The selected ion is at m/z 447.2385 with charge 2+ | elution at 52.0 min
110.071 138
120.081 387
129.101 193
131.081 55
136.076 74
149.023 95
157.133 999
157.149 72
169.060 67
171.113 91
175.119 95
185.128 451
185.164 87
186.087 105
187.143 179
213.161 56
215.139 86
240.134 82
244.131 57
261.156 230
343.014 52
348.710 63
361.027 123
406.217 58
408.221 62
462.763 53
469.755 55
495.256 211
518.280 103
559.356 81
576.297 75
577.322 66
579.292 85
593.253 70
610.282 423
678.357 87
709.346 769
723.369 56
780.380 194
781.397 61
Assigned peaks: 261.16 -> y2, 408.22 -> y3, 495.26 -> y4, 610.28 -> y5, 709.35 -> y6, 185.13 -> b2, 129.10 -> y1-H2O, 244.13 -> y2-NH3, 593.25 -> y5-NH3, 157.13 -> a2, 185.16 -> int. LV-CO, 213.16 -> int. LV, 120.08 -> Imm-F
First choice: ALVDSFNK (99%)
Modified residues: none | Monoisotopic mass: 892.4654 Da | Mass error: -3.3 ppm | Taxon: Cricetulus griseus | Precursor neutral mass: 892.462 Da

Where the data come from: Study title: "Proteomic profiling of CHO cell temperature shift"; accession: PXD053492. Organism(s): Cricetulus griseus. Conditions of this sample: strain: CHO-K1 (monoclonal antibody producing); material: cells; medium: SFM-II; treatment: temperature shift to 31 °C. Proteolysis: trypsin. Fragmentation was carried out by HCD, with Orbitrap Eclipse as the instrument.